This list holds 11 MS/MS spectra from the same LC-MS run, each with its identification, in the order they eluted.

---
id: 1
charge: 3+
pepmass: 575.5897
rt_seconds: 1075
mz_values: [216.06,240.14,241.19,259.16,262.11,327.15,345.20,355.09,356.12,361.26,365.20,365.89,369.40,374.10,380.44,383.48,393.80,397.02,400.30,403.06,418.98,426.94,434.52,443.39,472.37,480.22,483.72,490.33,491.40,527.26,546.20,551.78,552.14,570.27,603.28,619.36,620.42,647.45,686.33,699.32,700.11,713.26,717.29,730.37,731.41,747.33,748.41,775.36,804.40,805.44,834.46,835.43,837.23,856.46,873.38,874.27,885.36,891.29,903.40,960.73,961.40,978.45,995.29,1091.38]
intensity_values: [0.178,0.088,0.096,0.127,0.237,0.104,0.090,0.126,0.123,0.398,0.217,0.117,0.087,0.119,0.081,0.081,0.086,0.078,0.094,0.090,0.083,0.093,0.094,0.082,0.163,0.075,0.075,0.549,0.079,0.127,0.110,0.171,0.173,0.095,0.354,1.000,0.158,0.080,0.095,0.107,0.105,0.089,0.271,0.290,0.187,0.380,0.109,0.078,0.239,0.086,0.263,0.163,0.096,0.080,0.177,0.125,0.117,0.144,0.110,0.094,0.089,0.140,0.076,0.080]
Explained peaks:
m/z 262.11: y2 +SR
m/z 361.26: y3 +V
m/z 490.33: y4 +E
m/z 619.36: y5 +E
m/z 747.33: y6 +Q
m/z 834.46: y7 +S
m/z 216.06: b2 +KS
m/z 345.20: b3 +E
m/z 603.28: b5 +EE
m/z 717.29: b6 +N
m/z 804.40: b7 +S
m/z 978.45: b9 +SS
m/z 730.37: y6-17
m/z 327.15: b3-18
m/z 699.32: b6-18
m/z 393.80: b7-18^2+
m/z 873.38: b8-18
m/z 491.40: y4 iso1
m/z 620.42: y5 iso1
m/z 748.41: y6 iso1
m/z 805.44: b7 iso1
m/z 835.43: y7 iso1
m/z 874.27: b8-18 iso1
Proposed peptides:
  KSEEENSSSQEEVSR (99%)

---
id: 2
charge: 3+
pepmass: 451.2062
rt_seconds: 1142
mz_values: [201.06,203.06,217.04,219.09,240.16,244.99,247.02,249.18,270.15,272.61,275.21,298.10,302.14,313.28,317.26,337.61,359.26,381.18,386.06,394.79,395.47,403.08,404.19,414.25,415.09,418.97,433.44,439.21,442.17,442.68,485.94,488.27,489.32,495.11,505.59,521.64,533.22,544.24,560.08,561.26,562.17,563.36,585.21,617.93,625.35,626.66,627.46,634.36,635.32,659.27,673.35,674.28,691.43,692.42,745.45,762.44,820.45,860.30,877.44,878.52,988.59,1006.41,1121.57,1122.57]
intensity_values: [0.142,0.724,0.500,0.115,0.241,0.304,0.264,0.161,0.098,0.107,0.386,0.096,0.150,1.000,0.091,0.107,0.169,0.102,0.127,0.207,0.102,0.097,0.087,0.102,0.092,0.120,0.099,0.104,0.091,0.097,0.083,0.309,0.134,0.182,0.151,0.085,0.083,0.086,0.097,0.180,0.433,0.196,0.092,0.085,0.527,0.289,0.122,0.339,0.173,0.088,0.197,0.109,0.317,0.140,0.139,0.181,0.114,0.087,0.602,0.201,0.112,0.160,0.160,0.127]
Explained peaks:
m/z 275.21: y2 +KK
m/z 562.17: y5 +GTE
m/z 691.43: y6 +E
m/z 820.45: y7 +E
m/z 877.44: y8 +G
m/z 439.21: y8^2+
m/z 1006.41: y9 +E
m/z 1121.57: y10 +D
m/z 561.26: y10^2+
m/z 626.66: y11^2+ +M
m/z 488.27: y4-17
m/z 544.24: y5-18
m/z 203.06: a2
m/z 489.32: y4-17 iso1
m/z 563.36: y5 iso1
m/z 692.42: y6 iso1
m/z 878.52: y8 iso1
m/z 1122.57: y10 iso1
Proposed peptides:
  VMDEGEEGTEKK (99%)

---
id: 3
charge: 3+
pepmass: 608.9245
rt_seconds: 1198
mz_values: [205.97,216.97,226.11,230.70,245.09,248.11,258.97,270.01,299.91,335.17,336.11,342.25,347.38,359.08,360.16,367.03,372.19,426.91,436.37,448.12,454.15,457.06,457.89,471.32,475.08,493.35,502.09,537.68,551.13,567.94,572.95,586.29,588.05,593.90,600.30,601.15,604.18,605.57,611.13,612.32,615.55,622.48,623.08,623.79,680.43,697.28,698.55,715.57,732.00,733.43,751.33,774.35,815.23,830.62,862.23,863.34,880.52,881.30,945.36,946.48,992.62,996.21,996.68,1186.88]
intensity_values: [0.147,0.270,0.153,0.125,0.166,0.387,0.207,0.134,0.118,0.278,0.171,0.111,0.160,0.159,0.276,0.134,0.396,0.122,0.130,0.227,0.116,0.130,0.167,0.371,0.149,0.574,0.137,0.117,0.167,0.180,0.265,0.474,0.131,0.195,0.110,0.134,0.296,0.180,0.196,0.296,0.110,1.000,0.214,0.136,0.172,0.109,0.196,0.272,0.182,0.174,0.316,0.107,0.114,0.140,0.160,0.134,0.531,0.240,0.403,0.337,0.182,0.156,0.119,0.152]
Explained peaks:
m/z 248.11: y2 +TK
m/z 335.17: y3 +S
m/z 436.37: y4 +T
m/z 493.35: y5 +G
m/z 622.48: y6 +E
m/z 751.33: y7 +E
m/z 880.52: y8 +E
m/z 372.19: b3 +NKE
m/z 471.32: b4 +V
m/z 586.29: b5 +D
m/z 945.36: b8 +EDD
m/z 537.68: b9^2+ +E
m/z 733.43: y7-18
m/z 226.11: b2-17
m/z 454.15: b4-17
m/z 697.28: b6-18
Proposed peptides:
  NKEVDEDDEEEGTSTK (99%)

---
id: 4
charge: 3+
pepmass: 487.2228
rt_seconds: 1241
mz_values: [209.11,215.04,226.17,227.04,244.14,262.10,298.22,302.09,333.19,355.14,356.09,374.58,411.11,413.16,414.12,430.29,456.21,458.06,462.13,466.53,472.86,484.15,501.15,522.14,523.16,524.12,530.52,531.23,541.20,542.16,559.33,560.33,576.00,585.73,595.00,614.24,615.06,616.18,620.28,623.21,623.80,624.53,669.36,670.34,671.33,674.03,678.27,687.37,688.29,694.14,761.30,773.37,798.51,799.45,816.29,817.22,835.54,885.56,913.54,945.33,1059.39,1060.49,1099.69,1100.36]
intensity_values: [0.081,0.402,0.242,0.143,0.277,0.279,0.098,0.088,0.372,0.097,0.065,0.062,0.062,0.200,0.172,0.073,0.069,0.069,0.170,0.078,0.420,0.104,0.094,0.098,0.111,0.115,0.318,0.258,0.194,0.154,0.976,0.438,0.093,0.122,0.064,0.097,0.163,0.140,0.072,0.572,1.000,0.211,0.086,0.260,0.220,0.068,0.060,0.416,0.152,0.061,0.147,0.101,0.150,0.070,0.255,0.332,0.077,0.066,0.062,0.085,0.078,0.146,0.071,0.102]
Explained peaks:
m/z 262.10: y2 +DK
m/z 333.19: y3 +A
m/z 462.13: y4 +E
m/z 559.33: y5 +P
m/z 687.37: y6 +Q
m/z 816.29: y7 +E
m/z 472.86: y8^2+ +K
m/z 1059.39: y9 +D
m/z 530.52: y9^2+
m/z 595.00: y10^2+ +E
m/z 623.21: y11^2+ +G
m/z 215.04: b2 +DV
m/z 773.37: b7
m/z 541.20: y5-18
m/z 585.73: y10-18^2+
m/z 614.24: y11-18^2+
m/z 244.14: a3 or y2-18
m/z 560.33: y5 iso1
m/z 688.29: y6 iso1
Proposed peptides:
  DVGEDKEQPEADK (99%)

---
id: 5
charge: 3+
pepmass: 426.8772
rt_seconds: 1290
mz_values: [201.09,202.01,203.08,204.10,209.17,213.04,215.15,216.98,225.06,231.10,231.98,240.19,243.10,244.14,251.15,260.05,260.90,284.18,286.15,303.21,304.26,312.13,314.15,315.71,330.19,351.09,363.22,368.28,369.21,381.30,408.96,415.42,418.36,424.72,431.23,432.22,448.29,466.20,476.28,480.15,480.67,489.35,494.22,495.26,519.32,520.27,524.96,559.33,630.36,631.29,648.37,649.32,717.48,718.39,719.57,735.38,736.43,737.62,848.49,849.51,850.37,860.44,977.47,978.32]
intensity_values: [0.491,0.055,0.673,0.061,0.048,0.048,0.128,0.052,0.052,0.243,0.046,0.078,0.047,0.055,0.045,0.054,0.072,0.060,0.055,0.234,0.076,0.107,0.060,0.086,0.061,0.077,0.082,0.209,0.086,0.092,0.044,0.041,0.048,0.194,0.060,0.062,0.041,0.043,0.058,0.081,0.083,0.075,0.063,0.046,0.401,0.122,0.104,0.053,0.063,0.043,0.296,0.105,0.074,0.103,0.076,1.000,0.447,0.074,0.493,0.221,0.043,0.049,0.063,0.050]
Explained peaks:
m/z 303.21: y2 +KR
m/z 432.22: y3 +E
m/z 519.32: y4 +S
m/z 648.37: y5 +E
m/z 735.38: y6 +S
m/z 368.28: y6^2+
m/z 848.49: y7 +L
m/z 977.47: y8 +E
m/z 524.96: y9^2+ +A
m/z 231.10: b2 +TE
m/z 431.23: b4 +AE
m/z 630.36: y5-18
m/z 315.71: y5-18^2+
m/z 718.39: y6-17
m/z 284.18: b3-18
m/z 203.08: a2
m/z 520.27: y4 iso1
m/z 649.32: y5 iso1
m/z 736.43: y6 iso1
m/z 849.51: y7 iso1
m/z 978.32: y8 iso1
Proposed peptides:
  TEAELSESEKR (99%)

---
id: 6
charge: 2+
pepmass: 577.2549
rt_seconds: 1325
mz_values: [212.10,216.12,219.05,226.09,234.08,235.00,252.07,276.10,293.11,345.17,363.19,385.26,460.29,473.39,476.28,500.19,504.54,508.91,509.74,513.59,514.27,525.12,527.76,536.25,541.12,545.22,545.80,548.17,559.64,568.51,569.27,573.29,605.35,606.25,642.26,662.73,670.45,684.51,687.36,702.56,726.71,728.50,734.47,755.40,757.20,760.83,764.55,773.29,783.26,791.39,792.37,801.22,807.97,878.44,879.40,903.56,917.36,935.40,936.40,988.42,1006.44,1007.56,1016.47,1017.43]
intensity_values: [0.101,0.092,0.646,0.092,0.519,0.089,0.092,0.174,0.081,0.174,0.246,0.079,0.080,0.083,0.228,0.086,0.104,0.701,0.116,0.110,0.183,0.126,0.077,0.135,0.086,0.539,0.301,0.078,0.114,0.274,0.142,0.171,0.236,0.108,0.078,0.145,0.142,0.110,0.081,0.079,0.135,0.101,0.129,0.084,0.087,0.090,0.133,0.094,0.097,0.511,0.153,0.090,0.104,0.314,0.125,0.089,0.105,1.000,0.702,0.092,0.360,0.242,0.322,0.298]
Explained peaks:
m/z 234.08: y2 +SK
m/z 476.28: y4 +LE
m/z 605.35: y5 +E
m/z 734.47: y6 +E
m/z 791.39: y7 +G
m/z 878.44: y8 +S
m/z 935.40: y9 +G
m/z 1006.44: y10 +A
m/z 219.05: b2 +M(+15.99)A
m/z 276.10: b3 +G
m/z 216.12: y2-18
m/z 988.42: y10-18
m/z 773.29: b8-18
m/z 345.17: b4-18 or y3-18
m/z 363.19: y3 or b4
m/z 568.51: prec-18^2+
m/z 606.25: y5 iso1
m/z 792.37: y7 iso1
m/z 879.40: y8 iso1
m/z 936.40: y9 iso1
m/z 1007.56: y10 iso1
Proposed peptides:
  M(+15.99)AGSGEELESK (99%)

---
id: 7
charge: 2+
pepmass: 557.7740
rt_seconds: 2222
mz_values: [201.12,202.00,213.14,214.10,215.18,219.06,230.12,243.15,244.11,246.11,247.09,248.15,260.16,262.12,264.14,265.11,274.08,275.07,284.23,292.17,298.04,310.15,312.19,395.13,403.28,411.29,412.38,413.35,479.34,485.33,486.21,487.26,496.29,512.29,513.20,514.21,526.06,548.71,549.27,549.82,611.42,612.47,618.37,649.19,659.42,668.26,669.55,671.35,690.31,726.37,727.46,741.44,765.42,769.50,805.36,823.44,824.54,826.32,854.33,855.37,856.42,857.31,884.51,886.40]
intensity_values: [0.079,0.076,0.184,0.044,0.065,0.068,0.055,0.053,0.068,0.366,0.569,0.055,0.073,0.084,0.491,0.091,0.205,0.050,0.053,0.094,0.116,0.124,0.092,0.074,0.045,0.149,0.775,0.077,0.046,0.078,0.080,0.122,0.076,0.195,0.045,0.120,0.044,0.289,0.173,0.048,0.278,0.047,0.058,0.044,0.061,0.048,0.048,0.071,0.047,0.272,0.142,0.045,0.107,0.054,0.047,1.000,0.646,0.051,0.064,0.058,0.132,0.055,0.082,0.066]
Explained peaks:
m/z 310.15: y2 +YK
m/z 411.29: y3 +T
m/z 512.29: y4 +T
m/z 611.42: y5 +V
m/z 726.37: y6 +D
m/z 823.44: y7 +P
m/z 412.38: y7^2+
m/z 292.17: b2 +QY
m/z 805.36: b7
m/z 274.08: b2-18
m/z 486.21: b4-18
m/z 487.26: b4-17
m/z 264.14: a2
m/z 548.71: prec-18^2+
m/z 513.20: y4 iso1
m/z 612.47: y5 iso1
m/z 727.46: y6 iso1
m/z 824.54: y7 iso1
Proposed peptides:
  QYPDVTTYK (99%)

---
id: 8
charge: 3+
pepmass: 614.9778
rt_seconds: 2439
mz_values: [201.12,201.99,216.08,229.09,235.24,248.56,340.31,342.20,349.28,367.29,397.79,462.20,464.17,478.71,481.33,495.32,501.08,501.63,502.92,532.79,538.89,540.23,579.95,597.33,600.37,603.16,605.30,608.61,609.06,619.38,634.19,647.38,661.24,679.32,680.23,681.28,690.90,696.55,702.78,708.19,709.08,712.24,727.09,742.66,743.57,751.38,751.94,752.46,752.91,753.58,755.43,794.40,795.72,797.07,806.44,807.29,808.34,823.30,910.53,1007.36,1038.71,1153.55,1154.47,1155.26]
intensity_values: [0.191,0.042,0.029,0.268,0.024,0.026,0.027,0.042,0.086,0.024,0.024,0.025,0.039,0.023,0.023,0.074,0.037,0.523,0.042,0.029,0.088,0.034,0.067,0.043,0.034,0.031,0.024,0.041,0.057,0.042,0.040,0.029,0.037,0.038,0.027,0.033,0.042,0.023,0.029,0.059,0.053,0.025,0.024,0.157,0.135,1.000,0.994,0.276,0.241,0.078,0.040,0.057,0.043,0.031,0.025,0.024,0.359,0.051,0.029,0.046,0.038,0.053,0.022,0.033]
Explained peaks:
m/z 349.28: y3 +SSR
m/z 464.17: y4 +D
m/z 708.19: y6 +ED
m/z 823.30: y7 +D
m/z 1007.36: y9 +PS
m/z 702.78: y12^2+ +LRK
m/z 751.38: y13^2+ +P
m/z 808.34: y14^2+ +I
m/z 538.89: y14^3+
m/z 229.09: b2 +DL
m/z 342.20: b3 +I
m/z 201.12: a2
m/z 501.63: y13^3+ or b9-18^2+
m/z 742.66: y13-18^2+ or y13-17^2+
Proposed peptides:
  DLIPLRKPSDEDDSSR (99%)

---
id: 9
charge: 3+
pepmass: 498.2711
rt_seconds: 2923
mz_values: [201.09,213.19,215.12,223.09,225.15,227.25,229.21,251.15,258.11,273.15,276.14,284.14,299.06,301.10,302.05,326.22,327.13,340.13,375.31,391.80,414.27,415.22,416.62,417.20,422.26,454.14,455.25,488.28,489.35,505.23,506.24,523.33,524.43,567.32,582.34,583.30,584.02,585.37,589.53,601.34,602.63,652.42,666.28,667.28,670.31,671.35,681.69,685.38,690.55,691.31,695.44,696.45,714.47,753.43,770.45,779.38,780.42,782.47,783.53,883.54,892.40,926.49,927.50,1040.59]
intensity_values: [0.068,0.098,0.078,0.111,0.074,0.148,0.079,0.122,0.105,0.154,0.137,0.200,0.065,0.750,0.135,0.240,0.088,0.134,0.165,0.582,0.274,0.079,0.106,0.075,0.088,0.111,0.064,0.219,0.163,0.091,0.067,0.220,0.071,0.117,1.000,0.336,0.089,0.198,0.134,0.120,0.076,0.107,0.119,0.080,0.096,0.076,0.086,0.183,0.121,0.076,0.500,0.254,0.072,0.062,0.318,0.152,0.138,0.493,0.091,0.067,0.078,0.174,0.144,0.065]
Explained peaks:
m/z 276.14: y2 +EK
m/z 375.31: y3 +V
m/z 488.28: y4 +L
m/z 601.34: y5 +L
m/z 301.10: y5^2+
m/z 714.47: y6 +I
m/z 926.49: y8 +PD
m/z 1040.59: y9 +N
m/z 589.53: y10^2+ +H
m/z 690.55: y12^2+ +DS
m/z 229.21: b2 +ID
m/z 227.25: b4^2+ +SH
m/z 567.32: b5 +N
m/z 284.14: b5^2+
m/z 779.38: b7 +PD
m/z 892.40: b8 +I
m/z 258.11: y2-18
m/z 201.09: a2
Proposed peptides:
  IDSHNPDILLVEK (99%)

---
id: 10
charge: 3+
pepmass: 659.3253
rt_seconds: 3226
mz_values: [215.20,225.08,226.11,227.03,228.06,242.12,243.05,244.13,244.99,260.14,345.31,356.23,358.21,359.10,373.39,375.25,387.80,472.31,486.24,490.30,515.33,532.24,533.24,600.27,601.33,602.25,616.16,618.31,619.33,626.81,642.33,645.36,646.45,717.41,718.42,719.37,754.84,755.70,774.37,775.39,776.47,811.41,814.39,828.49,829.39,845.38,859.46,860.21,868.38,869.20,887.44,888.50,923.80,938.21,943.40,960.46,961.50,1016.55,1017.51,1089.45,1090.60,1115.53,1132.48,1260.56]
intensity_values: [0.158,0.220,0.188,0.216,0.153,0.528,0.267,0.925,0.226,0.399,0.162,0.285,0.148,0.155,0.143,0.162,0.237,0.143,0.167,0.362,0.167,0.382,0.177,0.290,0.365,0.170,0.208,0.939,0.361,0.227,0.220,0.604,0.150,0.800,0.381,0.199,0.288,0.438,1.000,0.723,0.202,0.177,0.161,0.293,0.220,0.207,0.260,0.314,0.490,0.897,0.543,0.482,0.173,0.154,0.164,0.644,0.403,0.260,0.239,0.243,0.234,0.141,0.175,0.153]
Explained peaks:
m/z 260.14: y2 +LK
m/z 375.25: y3 +D
m/z 490.30: y4 +D
m/z 618.31: y5 +Q
m/z 717.41: y6 +V
m/z 845.38: y7 +Q
m/z 960.46: y8 +D
m/z 1089.45: y9 +E
m/z 532.24: b5
m/z 645.36: b6 +L
m/z 774.37: b7 +E
m/z 387.80: b7^2+
m/z 887.44: b8 +L
m/z 1016.55: b9 +E
m/z 242.12: y2-18
m/z 358.21: y3-17
m/z 600.27: y5-18
m/z 943.40: y8-17
m/z 533.24: b5 iso1
m/z 619.33: y5 iso1
m/z 646.45: b6 iso1
m/z 718.42: y6 iso1
m/z 961.50: y8 iso1
Proposed peptides:
  KGMSQLELEDQVQDDLK (99%)

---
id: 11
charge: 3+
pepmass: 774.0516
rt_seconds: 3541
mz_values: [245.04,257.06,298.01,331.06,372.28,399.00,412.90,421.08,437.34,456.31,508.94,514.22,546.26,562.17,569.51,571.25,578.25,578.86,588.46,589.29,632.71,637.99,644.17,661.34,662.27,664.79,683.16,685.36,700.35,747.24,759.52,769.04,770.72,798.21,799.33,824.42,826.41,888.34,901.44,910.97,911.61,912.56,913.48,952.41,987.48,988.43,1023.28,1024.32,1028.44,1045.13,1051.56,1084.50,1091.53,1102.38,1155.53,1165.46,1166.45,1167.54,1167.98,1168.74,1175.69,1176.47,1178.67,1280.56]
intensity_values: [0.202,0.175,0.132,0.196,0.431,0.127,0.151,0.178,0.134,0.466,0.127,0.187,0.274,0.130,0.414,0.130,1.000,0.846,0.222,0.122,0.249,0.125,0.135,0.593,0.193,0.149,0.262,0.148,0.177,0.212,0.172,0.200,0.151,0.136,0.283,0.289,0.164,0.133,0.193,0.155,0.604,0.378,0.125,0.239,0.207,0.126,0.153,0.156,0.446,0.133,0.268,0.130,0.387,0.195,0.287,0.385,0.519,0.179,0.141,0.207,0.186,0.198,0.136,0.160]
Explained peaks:
m/z 456.31: y4
m/z 569.51: y5 +L
m/z 911.61: y8 +LDN
m/z 1155.53: y10 +PM(+15.99)
m/z 578.25: y10^2+
m/z 685.36: y12^2+ +VN
m/z 514.22: b4
m/z 661.34: b5 +M(+15.99)
m/z 824.42: b6 +Y
m/z 412.90: b6^2+
m/z 952.41: b7 +Q
m/z 1051.56: b8 +V
m/z 1165.46: b9 +N
m/z 662.27: b5 iso1
m/z 912.56: y8 iso1
Proposed peptides:
  RIDEM(+15.99)YQVNPM(+15.99)LDNLPAIR (99%)

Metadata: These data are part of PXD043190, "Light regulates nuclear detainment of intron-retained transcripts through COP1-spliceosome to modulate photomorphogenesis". The specimen is from Arabidopsis thaliana. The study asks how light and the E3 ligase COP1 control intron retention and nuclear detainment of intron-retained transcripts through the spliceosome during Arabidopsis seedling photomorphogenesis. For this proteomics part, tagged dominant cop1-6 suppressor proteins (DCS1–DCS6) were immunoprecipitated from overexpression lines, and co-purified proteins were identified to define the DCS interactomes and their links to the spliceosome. Recorded for this sample: genotype: DCS6 overexpression (YFP tag); treatment: immunoprecipitation bait DCS6 (YFP tag). Protein cleavage by trypsin. Precursors were fragmented using HCD; instrument: Orbitrap Fusion. MS2 resolution: low (0.5 m/z tolerance).